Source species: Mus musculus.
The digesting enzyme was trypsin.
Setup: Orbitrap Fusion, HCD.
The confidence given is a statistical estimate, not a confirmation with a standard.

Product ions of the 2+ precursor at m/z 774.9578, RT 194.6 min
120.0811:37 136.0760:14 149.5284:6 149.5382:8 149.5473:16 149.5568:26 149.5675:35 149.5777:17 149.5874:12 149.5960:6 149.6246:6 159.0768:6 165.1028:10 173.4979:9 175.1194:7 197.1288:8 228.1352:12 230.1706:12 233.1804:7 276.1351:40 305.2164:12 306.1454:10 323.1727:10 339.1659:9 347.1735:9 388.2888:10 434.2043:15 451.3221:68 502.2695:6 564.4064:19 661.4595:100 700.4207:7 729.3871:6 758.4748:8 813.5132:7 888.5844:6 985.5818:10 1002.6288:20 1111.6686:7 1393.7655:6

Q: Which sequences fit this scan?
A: SAFQINLNPLK[+304.2071] [0.99]

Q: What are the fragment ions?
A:
F immonium: 120.0811
b2+: 159.0768
IN internal: 228.1352
FQ internal: 276.1351
tag ion: 305.2164
b3+: 306.1454
AFQ internal: 347.1735
b4+: 434.2043
y1+: 451.3221
y2+: 564.4064
y3+: 661.4595
y4-NH3+: 758.4748
y5+: 888.5844
y6+: 1002.6288

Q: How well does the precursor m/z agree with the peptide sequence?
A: The error is +0.9 ppm relative to the theoretical m/z of 774.9571.